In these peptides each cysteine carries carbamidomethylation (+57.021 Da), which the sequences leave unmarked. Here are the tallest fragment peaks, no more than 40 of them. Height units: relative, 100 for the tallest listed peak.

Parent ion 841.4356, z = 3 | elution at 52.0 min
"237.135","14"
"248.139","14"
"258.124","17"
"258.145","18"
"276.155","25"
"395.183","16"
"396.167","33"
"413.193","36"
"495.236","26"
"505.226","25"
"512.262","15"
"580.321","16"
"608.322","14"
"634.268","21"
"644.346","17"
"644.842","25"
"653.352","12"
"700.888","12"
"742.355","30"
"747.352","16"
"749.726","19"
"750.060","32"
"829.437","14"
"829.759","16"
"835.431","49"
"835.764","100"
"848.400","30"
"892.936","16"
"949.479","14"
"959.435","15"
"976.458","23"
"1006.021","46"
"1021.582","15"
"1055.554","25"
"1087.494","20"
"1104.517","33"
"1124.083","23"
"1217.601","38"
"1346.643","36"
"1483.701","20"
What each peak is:
276.155,y2 +EK
505.226,y4 +ND
634.268,y5 +E
747.352,y6 +L
848.400,y7 +T
976.458,y8 +Q
1104.517,y9 +Q
1217.601,y10 +L
1346.643,y11 +E
1483.701,y12 +H
742.355,y12^2
892.936,y15^2 +STI
949.479,y16^2 +L
1006.021,y17^2 +L
1055.554,y18^2 +V
749.726,y19^3 +H
413.193,b3 +QFH
512.262,b4 +V
653.352,b11^2
1124.083,b19^2
258.145,y2-H2O
959.435,y8-NH3
1087.494,y9-NH3
258.124,b2-H2O
395.183,b3-H2O
396.167,b3-NH3
495.236,b4-NH3
608.322,b5-NH3
1021.582,b9-H2O
580.321,b10-NH3^2
644.346,b11-H2O^2
644.842,b11-NH3^2
700.888,b12-H2O^2
829.437,b14-NH3^2
248.139,a2
835.431,prec-H2O^3
835.764,prec-NH3^3
237.135,int. HV
750.060,y19^3 iso1
Peptide call: QFHVLLSTIHELQQTLENDEK, 0.99
Formula: C111H176N30O37
Theoretical neutral mass: 2521.2813 Da
Mass error: +1.5 ppm
Intensity explained: 98%
Backbone bonds with an ion: 15 of 20
Protein match: THO complex subunit 7 (THOC7, Q6I9Y2)
Species: Homo sapiens
Precursor neutral mass: 2521.285 Da
Order taken from the database: Q1-F2, S7-I9, N18-D19, E20-K21

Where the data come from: Species listed for the study: Homo sapiens and Mus musculus. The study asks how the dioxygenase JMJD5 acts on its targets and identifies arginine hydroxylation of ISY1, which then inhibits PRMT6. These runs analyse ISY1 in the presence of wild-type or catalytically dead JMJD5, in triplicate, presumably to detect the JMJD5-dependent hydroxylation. Conditions of this sample: genotype: JMJD5 catalytically dead mutant. The peptides come from proteins digested with trypsin. Run on Orbitrap Fusion Lumos, fragmented with HCD.